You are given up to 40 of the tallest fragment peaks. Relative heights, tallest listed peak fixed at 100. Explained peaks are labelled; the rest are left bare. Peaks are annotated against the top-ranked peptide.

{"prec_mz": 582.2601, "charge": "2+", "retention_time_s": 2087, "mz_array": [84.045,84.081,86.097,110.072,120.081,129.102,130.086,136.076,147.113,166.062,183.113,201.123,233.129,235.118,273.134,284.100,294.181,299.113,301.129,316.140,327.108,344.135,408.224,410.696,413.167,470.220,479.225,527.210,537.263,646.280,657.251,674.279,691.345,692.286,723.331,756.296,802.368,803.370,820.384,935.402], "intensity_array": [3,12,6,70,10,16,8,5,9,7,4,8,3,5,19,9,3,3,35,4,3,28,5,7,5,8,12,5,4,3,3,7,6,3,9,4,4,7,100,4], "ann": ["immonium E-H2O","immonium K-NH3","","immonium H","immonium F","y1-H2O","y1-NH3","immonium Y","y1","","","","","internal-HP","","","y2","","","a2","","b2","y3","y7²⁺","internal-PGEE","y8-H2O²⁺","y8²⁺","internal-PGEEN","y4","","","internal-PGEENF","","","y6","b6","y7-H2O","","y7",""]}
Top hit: [+43.0058]-YHPGEENFK 99%
Mods: carbamylation on the N-terminus; Elemental formula: C52H70N14O17; Calculated monoisotopic mass: 1162.5043 Da; Share of listed intensity explained: 74%; Protein: Zinc fingers and homeoboxes protein 1 (ZHX1, Q9UKY1); Organism: Homo sapiens

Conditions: Sampled organism(s): Homo sapiens. Proteins were cut into peptides with trypsin. Fragmentation used: HCD.